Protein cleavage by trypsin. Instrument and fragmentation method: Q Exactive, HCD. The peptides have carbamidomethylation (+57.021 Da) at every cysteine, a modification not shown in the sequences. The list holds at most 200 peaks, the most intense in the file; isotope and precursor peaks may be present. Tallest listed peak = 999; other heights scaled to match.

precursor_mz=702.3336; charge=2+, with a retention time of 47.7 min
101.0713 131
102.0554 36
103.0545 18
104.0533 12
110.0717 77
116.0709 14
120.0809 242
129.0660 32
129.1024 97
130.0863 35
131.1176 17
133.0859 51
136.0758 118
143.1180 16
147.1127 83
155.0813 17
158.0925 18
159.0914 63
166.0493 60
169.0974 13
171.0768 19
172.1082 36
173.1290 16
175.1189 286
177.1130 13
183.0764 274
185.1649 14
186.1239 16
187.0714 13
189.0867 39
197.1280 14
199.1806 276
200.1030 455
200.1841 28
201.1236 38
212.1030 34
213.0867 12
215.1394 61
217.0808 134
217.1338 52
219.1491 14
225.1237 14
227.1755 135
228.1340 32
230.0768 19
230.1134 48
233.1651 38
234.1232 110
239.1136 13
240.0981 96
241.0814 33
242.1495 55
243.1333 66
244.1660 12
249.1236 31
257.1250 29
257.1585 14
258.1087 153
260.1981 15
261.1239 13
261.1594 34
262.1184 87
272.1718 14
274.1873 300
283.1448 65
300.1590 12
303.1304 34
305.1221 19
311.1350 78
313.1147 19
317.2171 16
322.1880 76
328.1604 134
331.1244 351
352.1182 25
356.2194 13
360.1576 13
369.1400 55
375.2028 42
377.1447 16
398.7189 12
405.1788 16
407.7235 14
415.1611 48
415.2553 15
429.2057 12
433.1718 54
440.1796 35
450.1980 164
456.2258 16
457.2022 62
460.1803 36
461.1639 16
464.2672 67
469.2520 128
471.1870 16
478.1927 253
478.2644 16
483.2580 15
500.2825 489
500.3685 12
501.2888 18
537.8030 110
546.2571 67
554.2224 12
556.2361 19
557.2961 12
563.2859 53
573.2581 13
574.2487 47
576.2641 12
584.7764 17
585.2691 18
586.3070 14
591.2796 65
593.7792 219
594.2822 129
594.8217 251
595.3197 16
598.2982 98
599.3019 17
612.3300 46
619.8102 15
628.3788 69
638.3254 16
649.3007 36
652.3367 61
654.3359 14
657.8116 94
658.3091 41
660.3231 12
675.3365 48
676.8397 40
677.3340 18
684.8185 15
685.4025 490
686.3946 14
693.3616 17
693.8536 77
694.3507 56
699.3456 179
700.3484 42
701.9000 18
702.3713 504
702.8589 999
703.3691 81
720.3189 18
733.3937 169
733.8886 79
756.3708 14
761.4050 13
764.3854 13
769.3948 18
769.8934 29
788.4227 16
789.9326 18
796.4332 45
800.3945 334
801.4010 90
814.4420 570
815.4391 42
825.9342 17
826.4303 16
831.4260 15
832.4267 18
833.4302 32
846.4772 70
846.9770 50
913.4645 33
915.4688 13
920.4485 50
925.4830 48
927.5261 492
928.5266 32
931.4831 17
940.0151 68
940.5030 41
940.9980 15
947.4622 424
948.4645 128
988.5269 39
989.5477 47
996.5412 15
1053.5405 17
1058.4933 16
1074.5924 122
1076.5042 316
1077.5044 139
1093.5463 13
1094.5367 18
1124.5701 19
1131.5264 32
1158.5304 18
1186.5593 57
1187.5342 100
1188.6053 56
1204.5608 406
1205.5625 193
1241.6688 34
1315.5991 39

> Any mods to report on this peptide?
No, none.

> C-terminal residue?
It is arginine (R).

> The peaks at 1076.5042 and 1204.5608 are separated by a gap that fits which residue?
The distance between the peaks is 128.0566, which fits the residue mass of glutamine (Q), 128.0586.

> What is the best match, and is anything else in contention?
AQQEFTTEFFR (0.99)

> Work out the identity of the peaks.
101.0713 is immonium Q | 102.0554 is immonium E | 120.0809 is immonium F | 158.0925 is y1-17 | 172.1082 is a2 | 175.1189 is y1 | 183.0764 is b2-17 | 200.1030 is b2 | 311.1350 is b3-17 | 322.1880 is y2 | 328.1604 is b3 | 405.1788 is int QEF | 429.2057 is a4 | 440.1796 is b4-17 | 457.2022 is b4 | 469.2520 is y3 | 593.7792 is y9-18^2 | 594.2822 is y9-18^2 iso1 | 598.2982 is y4 | 599.3019 is y4 iso1 | 657.8116 is y10-18^2 | 658.3091 is y10-18^2 iso1 | 699.3456 is y5 | 700.3484 is y5 iso1 | 800.3945 is y6 | 801.4010 is y6 iso1 | 947.4622 is y7 | 948.4645 is y7 iso1 | 1058.4933 is y8-18 | 1076.5042 is y8 | 1077.5044 is y8 iso1 | 1186.5593 is y9-18 | 1187.5342 is y9-17 | 1204.5608 is y9 | 1205.5625 is y9 iso1 | 1315.5991 is y10-17

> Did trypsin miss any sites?
It has none.

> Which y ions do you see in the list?
y1, y2, y3, y4, y5, y6, y7, y8 and y9.

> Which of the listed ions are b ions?
b2, b3 and b4.

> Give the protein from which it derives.
Secretory carrier-associated membrane protein (PSYICH_LOCUS4301, A0A9P0G7U1), residues 303 to 313.